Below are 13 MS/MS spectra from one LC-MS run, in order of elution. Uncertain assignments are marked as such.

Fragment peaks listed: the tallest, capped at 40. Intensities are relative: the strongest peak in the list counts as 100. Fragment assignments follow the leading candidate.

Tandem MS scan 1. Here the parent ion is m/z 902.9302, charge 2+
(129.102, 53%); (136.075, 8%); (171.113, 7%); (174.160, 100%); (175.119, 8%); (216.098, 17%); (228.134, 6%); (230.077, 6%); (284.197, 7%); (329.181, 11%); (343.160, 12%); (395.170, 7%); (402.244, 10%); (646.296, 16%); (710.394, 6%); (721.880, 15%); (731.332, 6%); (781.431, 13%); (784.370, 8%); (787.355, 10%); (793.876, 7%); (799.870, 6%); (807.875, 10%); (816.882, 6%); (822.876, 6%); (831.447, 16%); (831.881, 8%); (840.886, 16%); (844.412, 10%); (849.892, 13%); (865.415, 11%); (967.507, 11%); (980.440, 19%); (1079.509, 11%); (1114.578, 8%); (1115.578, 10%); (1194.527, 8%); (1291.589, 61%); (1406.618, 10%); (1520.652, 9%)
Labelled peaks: y1 +R = 175.12 | y3 +IN = 402.24 | y7 = 865.42 | y8 +D = 980.44 | y9 +V = 1079.51 | y10 +D = 1194.53 | y11 +P = 1291.59 | y11++ = 646.30 | y12 +D = 1406.62 | y13 +N = 1520.65 | b2 +GL = 171.11 | b3 +I = 284.20 | internal-IND = 343.16
Candidate peptides:
1. GLINDPDVDNSFDINR with an M+1 precursor (0.99)

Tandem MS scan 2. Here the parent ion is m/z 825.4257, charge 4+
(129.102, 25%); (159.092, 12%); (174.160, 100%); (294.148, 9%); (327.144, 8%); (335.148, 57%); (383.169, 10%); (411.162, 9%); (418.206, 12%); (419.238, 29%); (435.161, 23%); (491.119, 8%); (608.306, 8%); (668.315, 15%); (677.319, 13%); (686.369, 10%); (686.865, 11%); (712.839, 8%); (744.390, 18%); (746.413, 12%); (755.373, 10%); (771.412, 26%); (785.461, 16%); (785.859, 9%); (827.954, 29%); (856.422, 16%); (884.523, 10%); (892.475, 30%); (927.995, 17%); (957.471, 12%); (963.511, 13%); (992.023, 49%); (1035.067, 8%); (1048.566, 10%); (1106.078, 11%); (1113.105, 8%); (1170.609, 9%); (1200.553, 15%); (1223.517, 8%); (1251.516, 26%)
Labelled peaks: y2 +M[+15.9949]K = 294.15 | y5 +NSI = 608.31 | y6 +F = 755.37 | y7 +T = 856.42 | y8 +T = 957.47 | y10 +DQ = 1200.55 | b14++ = 771.41 | b15++ +L = 827.95 | b16++ +E = 892.48 | b17++ +A = 928.00 | b18++ +A = 963.51 | b19++ +G = 992.02 | b20++ +I = 1048.57 | b21++ +D = 1106.08 | y1-H2O = 129.10 | y12-NH3++ = 677.32 | y13-NH3++ = 712.84
Candidate peptides:
1. FRAPEALFRPADLGLEAAGIDQTTFNSIM[+15.9949]K with an M+3 precursor (0.90)

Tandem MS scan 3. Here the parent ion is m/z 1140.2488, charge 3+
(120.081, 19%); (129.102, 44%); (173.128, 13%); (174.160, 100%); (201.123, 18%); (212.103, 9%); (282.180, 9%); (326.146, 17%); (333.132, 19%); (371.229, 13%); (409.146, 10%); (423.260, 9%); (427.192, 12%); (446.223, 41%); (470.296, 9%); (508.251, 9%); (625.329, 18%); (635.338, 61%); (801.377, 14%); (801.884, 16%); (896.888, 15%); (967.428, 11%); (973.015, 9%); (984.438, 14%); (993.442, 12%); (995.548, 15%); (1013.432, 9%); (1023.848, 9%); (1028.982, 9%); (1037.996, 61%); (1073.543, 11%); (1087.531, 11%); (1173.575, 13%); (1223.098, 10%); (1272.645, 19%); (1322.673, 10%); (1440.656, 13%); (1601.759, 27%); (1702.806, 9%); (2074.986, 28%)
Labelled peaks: y3 +YLK = 423.26 | y5 +PD = 635.34 | y13 = 1601.76 | y13++ = 801.38 | y14 +T = 1702.81 | y18 = 2074.99 | y18++ = 1038.00 | y19++ +V = 1087.53 | y21++ +TA = 1173.58 | y22++ +V = 1223.10 | y23++ +V = 1272.65 | y28+++ = 1023.85 | b2 +SL = 201.12 | y1-H2O = 129.10 | y18-H2O++ = 1028.98 | a2 = 173.13 | internal-PN = 212.10 | internal-PNN = 326.15 | internal-VVTA = 371.23 | internal-PNNT = 427.19 | internal-EQHI = 508.25 | internal-PNNTVV = 625.33 | immonium F = 120.08 | y13++ iso1 = 801.88
Candidate peptides:
1. SLFPNNTVVVTAVPGAFTPTC[+57.0215]TEQHIPDYLK with an M+2 precursor (0.85)

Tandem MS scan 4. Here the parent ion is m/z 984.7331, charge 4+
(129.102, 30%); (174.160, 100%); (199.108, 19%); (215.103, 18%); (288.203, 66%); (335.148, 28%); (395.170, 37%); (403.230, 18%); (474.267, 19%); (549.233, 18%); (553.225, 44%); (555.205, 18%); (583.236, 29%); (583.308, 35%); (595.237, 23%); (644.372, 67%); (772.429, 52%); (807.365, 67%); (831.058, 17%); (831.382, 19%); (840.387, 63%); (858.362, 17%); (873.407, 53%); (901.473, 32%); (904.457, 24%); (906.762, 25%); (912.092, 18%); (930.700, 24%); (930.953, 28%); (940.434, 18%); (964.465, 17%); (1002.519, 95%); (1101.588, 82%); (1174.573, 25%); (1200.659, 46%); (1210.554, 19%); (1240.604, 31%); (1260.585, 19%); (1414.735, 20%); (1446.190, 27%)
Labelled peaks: y2 +LR = 288.20 | y3 +D = 403.23 | y4 +A = 474.27 | y6 +GL = 644.37 | y7 +Q = 772.43 | y8 +E = 901.47 | y9 +T = 1002.52 | y10 +V = 1101.59 | y11 +V = 1200.66 | y26++ = 1446.19 | y26+++ = 964.47 | b2 +VD = 215.10 | b6 = 583.31 | b23+++ = 840.39 | internal-PT = 199.11
Candidate peptides:
1. VDPTGLSC[+57.0215]IVPM[+15.9949]ASHVDQTEHDLDVVVTEQGLADLR with an M+3 precursor (0.85)

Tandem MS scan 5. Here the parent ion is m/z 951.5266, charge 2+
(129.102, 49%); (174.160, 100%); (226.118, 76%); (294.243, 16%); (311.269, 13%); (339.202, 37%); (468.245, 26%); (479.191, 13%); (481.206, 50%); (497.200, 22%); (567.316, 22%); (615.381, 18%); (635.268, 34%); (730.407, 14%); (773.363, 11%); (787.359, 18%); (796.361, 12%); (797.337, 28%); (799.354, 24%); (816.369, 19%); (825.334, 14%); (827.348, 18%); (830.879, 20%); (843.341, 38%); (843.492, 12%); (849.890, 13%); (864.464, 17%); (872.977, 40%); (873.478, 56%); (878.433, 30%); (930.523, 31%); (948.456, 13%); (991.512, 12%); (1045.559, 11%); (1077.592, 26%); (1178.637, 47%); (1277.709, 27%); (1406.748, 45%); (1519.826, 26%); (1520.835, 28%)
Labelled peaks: y6 = 615.38 | y7 +D = 730.41 | y8 +L = 843.49 | y9 +S = 930.52 | y10 +F = 1077.59 | y11 +T = 1178.64 | y12 +V = 1277.71 | y13 +E = 1406.75 | y14 +I = 1519.83 | y16++ +PQ = 872.98 | y16-NH3++ = 864.46 | a2 = 129.10 | internal-PQI = 339.20 | internal-PQIE = 468.25 | internal-PQIEV = 567.32 | y16++ iso1 = 873.48 | y14 iso1 = 1520.84
Candidate peptides:
1. GVPQIEVTFSLDANGILK with an M+1 precursor (0.99)

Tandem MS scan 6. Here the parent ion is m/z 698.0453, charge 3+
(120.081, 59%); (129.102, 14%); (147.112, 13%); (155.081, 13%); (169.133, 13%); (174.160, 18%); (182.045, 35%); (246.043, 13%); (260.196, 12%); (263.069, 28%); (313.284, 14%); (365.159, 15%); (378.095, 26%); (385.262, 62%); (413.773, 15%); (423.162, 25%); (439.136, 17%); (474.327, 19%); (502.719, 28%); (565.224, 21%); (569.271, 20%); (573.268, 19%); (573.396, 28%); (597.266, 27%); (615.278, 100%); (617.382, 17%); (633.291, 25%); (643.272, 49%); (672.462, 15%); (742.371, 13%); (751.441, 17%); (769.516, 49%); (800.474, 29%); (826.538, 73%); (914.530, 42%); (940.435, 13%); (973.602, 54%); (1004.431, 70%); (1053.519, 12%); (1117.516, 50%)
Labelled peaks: y1 +K = 147.11 | y2 +I = 260.20 | y4 +TL = 474.33 | y5 +V = 573.40 | y6 +V = 672.46 | y7 +P = 769.52 | y7++ = 385.26 | y8 +G = 826.54 | y8++ = 413.77 | y9 +F = 973.60 | y14++ = 800.47 | y16++ +DI = 914.53 | b2 +DM[+15.9949] = 263.07 | b3 +D = 378.10 | b8 = 1004.43 | b8++ = 502.72 | b9 +I = 1117.52 | y1-H2O = 129.10 | b8-CH4SO = 940.44 | b9-CH4SO = 1053.52 | internal-GP = 155.08 | immonium F = 120.08
Candidate peptides:
1. DM[+15.9949]DIVREEIFGPVVTLIK with an M+2 precursor (0.99)

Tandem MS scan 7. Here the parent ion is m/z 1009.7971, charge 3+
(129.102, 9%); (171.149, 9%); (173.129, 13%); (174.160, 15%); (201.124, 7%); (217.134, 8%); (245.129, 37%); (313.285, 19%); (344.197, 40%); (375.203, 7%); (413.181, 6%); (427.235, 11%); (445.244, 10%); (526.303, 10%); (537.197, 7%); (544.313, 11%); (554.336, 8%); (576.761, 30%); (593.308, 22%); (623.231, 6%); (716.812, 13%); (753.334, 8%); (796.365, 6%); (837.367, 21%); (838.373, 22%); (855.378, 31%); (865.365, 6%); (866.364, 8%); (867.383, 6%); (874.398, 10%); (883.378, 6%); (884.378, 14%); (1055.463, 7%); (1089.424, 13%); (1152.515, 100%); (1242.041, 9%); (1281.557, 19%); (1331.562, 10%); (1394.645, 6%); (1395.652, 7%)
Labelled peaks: y4 = 593.31 | y5 +C[+57.0215] = 753.33 | y6 +N = 867.38 | y8 +ST = 1055.46 | y9 +P = 1152.52 | y9++ = 576.76 | y10 +E = 1281.56 | y11 +I = 1394.65 | y21++ = 1242.04 | b2 +TV = 201.12 | b4 +PF = 445.24 | b5 +V = 544.31 | y1-H2O = 129.10 | b4-H2O = 427.24 | b5-H2O = 526.30 | a2 = 173.13 | internal-PF-CO = 217.13 | internal-PF = 245.13 | internal-VPF = 344.20 | internal-PFVPI = 554.34 | y11 iso1 = 1395.65
Candidate peptides:
1. TVPFVPISGWN[+0.9840]GDNM[+15.9949]IEPSTNC[+57.0215]PWYK with an M+1 precursor (0.75)
2. TVPFVPISGWNGDN[+0.9840]M[+15.9949]IEPSTNC[+57.0215]PWYK with an M+1 precursor (0.15)

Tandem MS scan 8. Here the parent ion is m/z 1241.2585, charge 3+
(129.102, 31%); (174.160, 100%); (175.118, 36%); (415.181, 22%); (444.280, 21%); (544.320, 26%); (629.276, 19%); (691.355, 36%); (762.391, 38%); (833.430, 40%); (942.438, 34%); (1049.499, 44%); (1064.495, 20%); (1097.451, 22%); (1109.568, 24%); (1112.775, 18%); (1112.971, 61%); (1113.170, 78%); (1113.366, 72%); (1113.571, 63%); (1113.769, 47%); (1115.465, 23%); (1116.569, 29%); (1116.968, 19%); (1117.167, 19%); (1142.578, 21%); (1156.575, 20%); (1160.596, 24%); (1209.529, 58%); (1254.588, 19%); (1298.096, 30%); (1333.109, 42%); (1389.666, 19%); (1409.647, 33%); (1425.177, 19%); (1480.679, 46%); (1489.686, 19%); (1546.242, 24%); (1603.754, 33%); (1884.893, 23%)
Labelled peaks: y1 +R = 175.12 | y4 +QQI = 544.32 | y5 +M[+15.9949] = 691.36 | y6 +A = 762.39 | y7 +A = 833.43 | y9 +SE = 1049.50 | y10 +C[+57.0215] = 1209.53 | y12 +SL = 1409.65 | y13 +A = 1480.68 | y25++ = 1333.11 | y26++ +I = 1389.67 | y27++ +A = 1425.18 | y28++ +E = 1489.69 | y29++ +L = 1546.24 | y30++ +D = 1603.75 | b4 = 415.18 | b6 +VD = 629.28 | b9 +LEA = 942.44
Candidate peptides:
1. LADDVDLEAIASETHGFVGADIASLC[+57.0215]SEAAM[+15.9949]QQIR with an M+2 precursor (0.90)

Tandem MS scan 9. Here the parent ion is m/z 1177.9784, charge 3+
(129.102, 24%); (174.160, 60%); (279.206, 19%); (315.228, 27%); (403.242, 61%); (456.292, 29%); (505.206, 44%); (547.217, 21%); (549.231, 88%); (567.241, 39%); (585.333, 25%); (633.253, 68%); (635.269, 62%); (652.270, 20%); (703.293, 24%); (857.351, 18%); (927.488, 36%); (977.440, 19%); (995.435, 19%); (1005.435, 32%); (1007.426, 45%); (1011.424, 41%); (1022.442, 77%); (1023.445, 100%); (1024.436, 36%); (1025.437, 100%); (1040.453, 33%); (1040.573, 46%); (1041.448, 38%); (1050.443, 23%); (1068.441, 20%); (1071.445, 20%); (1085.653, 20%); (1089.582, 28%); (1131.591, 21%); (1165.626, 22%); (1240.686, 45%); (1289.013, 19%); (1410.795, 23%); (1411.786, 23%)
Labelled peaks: y4 = 456.29 | y5 +E = 585.33 | y8 +QVD = 927.49 | y9 +I = 1040.57 | y11 +TV = 1240.69 | y13 +GI = 1410.80
Candidate peptides:
1. IQALQLGLALRDEVNDLEGAGITVIQVDEPAIR with an M+2 precursor (0.30)
2. IQALQLGLALRDEVN[+0.9840]DLEGAGITVIQVDEPAIR with an M+1 precursor (0.20)
3. IQ[+0.9840]ALQLGLALRDEVNDLEGAGITVIQVDEPAIR with an M+1 precursor (0.05)
The extra dalton could be deamidation or an isotope peak.

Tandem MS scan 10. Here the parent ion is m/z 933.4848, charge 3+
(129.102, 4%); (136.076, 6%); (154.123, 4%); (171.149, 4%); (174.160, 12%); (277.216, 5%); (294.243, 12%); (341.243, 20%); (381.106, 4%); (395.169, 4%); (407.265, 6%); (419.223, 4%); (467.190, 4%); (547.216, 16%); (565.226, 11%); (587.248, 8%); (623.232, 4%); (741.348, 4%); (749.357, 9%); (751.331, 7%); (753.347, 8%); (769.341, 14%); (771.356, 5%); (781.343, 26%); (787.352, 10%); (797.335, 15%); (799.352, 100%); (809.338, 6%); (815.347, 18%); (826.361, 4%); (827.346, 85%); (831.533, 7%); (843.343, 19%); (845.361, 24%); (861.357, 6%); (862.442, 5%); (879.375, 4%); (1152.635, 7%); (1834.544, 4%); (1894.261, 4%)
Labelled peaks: y3 +LFK = 407.27 | y7 = 831.53 | y10 +SSM[+15.9949] = 1152.64 | y1-H2O = 129.10 | immonium Y = 136.08
Candidate peptides:
1. IDVDQLGSLAQEYNVSSM[+15.9949]PTLILFK with an M+1 precursor (0.60)

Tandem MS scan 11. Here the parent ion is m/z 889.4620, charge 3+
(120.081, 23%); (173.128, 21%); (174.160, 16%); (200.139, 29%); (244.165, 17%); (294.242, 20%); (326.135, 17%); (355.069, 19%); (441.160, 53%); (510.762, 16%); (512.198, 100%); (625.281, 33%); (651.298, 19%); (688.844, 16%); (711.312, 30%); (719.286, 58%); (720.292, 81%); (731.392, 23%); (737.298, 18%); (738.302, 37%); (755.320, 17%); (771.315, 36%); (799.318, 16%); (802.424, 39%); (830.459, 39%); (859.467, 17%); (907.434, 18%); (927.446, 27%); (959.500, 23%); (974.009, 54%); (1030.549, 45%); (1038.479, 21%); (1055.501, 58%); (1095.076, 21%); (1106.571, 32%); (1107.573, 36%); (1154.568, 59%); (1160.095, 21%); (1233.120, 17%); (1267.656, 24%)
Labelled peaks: y14++ = 802.42 | y17++ +TEI = 974.01 | y18++ +L = 1030.55 | y19++ +E = 1095.08 | y21++ +FE = 1233.12 | a2 = 173.13 | immonium F = 120.08
Candidate peptides:
1. SIFEELTEIPVSVELASDFLDRR with an M+1 precursor (0.60)

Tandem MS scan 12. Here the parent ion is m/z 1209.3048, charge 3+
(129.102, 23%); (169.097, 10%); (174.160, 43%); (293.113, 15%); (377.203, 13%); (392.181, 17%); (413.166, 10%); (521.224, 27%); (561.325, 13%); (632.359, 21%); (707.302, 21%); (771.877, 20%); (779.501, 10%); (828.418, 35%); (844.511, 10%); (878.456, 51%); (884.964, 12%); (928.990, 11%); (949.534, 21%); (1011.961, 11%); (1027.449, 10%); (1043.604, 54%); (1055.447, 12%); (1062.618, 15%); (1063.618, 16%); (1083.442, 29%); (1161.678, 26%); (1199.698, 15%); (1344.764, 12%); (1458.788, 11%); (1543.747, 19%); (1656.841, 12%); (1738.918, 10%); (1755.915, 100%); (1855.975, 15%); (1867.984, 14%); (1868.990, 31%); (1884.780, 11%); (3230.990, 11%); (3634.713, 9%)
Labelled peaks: y3 +TEK = 377.20 | y5 +AL = 561.33 | y6 +A = 632.36 | y8 +VI = 844.51 | y11 +GAA = 1043.60 | y13 +GV = 1199.70 | y16 +DGS = 1458.79 | y19 +PAE = 1755.92 | y19++ = 878.46 | b3 +DIY = 392.18 | b4 +E = 521.22 | b5 +W = 707.30 | b13++ = 771.88 | b14++ +I = 828.42 | b15++ +I = 884.96 | b16 +V = 1867.98 | b34++ = 1738.92 | y1-H2O = 129.10 | internal-PA = 169.10 | internal-YE = 293.11 | internal-PAED = 413.17 | b16 iso1 = 1868.99
Candidate peptides:
1. DIYEWPADVKDPIIIVPAEDGSGVGAAVIAALTEK with an M+3 precursor (0.90)

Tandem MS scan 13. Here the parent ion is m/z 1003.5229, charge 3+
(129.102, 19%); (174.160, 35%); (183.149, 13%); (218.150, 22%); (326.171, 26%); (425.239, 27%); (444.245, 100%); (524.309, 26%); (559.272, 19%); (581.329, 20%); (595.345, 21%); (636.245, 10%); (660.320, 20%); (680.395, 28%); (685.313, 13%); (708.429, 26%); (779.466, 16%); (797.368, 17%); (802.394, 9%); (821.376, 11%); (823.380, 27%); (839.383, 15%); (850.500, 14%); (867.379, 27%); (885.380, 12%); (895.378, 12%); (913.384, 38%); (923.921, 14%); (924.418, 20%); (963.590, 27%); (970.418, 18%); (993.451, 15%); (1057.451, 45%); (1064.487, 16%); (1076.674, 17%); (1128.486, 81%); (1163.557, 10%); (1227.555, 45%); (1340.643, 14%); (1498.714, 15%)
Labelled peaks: y2 +AK = 218.15 | y4 +PE = 444.25 | y5 +D = 559.27 | y6 +T = 660.32 | y7 +Y = 823.38 | y8 +M[+15.9949] = 970.42 | y9 +S = 1057.45 | y10 +A = 1128.49 | y11 +V = 1227.56 | y12 +L = 1340.64 | y14 +GT = 1498.71 | b6 = 581.33 | b7 +V = 680.40 | b8 +V = 779.47 | b9 +A = 850.50 | b10 +L = 963.59 | b11 +I = 1076.67 | y9-CH4SO = 993.45 | y10-CH4SO = 1064.49 | y11-CH4SO = 1163.56 | a2 = 129.10 | internal-PID = 326.17 | internal-VPID = 425.24 | internal-PIDVV = 524.31 | internal-PIDVVA = 595.35
Candidate peptides:
1. VGVPIDVVALINDTTGTLVASM[+15.9949]YTDPEAK with an M+3 precursor (0.98)

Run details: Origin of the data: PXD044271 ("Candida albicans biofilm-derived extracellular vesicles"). The sample was sourced from Candida albicans. Sample conditions: strain: SC5314; material: biofilm-derived extracellular vesicles; medium: RPMI 1640 with HEPES; time: 48 h biofilm growth. Digest: trypsin. Instrument used: Q Exactive HF.